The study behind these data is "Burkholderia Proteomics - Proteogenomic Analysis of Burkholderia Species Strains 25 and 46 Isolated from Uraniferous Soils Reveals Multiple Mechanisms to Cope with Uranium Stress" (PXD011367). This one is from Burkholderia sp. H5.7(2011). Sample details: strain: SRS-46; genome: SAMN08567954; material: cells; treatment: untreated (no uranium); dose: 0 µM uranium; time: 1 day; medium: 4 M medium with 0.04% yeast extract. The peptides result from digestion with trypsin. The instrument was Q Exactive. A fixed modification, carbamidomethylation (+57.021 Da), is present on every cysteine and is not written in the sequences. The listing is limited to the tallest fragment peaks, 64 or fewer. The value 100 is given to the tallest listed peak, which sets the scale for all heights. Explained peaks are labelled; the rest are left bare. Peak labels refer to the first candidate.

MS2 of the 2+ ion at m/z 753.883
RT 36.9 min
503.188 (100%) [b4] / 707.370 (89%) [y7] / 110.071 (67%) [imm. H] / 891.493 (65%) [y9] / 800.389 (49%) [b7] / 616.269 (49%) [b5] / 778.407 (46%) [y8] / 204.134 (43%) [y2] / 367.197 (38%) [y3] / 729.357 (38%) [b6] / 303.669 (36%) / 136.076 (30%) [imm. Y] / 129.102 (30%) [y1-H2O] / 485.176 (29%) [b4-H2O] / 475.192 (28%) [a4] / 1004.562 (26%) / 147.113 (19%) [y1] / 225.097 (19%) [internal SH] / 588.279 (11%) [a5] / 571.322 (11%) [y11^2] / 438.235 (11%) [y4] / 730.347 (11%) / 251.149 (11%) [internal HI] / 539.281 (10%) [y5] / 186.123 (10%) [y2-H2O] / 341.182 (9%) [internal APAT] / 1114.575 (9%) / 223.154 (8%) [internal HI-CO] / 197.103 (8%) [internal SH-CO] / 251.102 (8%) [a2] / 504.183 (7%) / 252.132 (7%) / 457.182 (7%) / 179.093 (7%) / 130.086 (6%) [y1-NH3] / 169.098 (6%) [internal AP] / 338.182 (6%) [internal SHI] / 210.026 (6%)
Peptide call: DYSHILAPATAYGK
P(correct): 0.99
Mods: none | Calculated mass: 1505.7514 Da | Explained intensity: 88% | Precursor neutral mass: 1505.751 Da | Order not fixed by the main ion series: D1-S3, P8-A9